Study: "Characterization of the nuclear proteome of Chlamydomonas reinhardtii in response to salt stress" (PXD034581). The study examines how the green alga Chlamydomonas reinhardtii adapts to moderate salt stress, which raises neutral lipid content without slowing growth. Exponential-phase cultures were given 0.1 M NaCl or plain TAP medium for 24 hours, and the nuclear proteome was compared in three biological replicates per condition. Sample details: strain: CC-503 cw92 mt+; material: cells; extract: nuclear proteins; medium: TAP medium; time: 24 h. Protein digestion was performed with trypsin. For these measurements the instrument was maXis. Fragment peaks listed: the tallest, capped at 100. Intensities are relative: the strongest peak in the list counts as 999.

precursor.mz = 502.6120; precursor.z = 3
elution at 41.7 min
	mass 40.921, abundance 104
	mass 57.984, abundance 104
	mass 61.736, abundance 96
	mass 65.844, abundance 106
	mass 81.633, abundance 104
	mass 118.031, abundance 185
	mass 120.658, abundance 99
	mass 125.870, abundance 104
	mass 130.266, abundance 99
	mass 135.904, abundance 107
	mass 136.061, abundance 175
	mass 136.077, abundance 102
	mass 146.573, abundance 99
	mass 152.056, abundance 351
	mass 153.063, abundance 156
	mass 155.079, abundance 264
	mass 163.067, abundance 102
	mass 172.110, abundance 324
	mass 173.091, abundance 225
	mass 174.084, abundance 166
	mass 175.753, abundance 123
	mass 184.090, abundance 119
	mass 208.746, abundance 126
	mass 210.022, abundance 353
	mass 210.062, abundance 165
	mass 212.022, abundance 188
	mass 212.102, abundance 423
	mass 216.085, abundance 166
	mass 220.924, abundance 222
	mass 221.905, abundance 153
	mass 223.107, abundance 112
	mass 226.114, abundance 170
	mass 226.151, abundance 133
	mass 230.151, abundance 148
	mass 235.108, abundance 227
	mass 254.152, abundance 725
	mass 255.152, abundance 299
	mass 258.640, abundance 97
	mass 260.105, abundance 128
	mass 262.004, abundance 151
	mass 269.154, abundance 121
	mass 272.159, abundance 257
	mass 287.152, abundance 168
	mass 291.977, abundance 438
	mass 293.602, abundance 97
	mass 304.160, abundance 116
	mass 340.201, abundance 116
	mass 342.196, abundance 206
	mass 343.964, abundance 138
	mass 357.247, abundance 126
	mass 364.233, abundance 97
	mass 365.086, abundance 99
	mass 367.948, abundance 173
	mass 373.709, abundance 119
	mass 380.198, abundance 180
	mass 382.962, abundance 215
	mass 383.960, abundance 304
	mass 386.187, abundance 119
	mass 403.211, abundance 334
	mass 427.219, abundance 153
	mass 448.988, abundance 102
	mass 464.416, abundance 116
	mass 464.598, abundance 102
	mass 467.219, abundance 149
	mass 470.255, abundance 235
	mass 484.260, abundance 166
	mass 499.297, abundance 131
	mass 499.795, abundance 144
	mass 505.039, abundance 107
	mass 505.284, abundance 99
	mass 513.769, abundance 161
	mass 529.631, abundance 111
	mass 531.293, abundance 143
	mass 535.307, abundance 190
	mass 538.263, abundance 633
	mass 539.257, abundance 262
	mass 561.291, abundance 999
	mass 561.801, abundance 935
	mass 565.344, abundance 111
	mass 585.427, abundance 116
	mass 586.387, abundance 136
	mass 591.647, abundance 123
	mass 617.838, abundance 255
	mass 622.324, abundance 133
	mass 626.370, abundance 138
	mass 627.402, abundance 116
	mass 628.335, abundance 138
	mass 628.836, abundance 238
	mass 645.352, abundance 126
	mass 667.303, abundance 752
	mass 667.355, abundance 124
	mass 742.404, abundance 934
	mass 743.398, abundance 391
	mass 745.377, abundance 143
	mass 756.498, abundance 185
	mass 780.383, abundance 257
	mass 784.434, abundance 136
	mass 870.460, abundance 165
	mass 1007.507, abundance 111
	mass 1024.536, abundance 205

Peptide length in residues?
A total of 14 residues.

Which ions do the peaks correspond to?
ion	m/z
y3 +PMR	403.211
y5 +NK	645.352
y6 +P	742.404
y7 +Q	870.460
y8++ +P	484.260
y9 +G	1024.536
y10++ +P	561.291
y11++ +L	617.838
b2 +AT	173.091
b3 +V	272.159
y3-NH3	386.187
y5-NH3	628.335
y7-NH3++	427.219
y9-NH3	1007.507
b2-H2O	155.079
b3-H2O	254.152

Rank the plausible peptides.
* ATVLPGPQPNKPMR (0.99)

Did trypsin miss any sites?
Count: 0.

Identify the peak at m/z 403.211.
m/z 403.211 is labelled y3, which refers to the last 3 residues (PMR), charge 1+.

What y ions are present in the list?
y3, y5, y6, y7, y8, y9, y10 and y11.